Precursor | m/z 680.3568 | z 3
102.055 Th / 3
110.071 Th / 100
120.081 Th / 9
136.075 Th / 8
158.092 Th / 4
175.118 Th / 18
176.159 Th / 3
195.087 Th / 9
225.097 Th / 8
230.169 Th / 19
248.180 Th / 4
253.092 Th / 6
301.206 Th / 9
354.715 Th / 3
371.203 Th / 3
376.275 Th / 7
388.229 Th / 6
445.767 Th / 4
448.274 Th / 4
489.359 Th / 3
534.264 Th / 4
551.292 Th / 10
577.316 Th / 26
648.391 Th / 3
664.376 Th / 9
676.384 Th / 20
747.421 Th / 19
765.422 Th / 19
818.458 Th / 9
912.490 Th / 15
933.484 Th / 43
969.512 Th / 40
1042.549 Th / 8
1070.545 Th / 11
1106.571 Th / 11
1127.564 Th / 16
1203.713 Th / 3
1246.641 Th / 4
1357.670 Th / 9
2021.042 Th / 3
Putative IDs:
1. (tmt)-AFEVAADHGFTIYGGVR (confidence 99%)
PTMs: a TMT 6/10/11-plex tag on the N-terminus; Formula: C91[13C]4H140N23[15N]O26; Monoisotopic mass: 2038.0475 Da; Backbone bonds with an ion: 14 of 16; From protein: Uncharacterized protein (NEMVEDRAFT_v1g207973, A7S7G4); Species: Nematostella vectensis; Measured neutral mass: 2038.049 Da
Interpreted peaks:
- imm. E, 102.055
- imm. H, 110.071
- imm. F, 120.081
- imm. Y, 136.075
- y1-NH3, 158.092
- y1, 175.118
- internal HG, 195.087
- internal DH-CO, 225.097
- whole tag, 230.169
- internal DH, 253.092
- b1, 301.206
- y4-NH3, 371.203
- y4, 388.229
- b2, 448.274
- y5-NH3, 534.264
- y5, 551.292
- b3, 577.316
- a4, 648.391
- y6, 664.376
- b4, 676.384
- b5, 747.421
- y7, 765.422
- b6, 818.458
- y8, 912.490
- b7, 933.484
- y9, 969.512
- a8, 1042.549
- b8, 1070.545
- y10, 1106.571
- b9, 1127.564
- b11-H2O, 1357.670

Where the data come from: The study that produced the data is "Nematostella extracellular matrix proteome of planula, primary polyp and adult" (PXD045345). This sample is of Nematostella vectensis origin. Digestion: trypsin. Instrument: Q Exactive.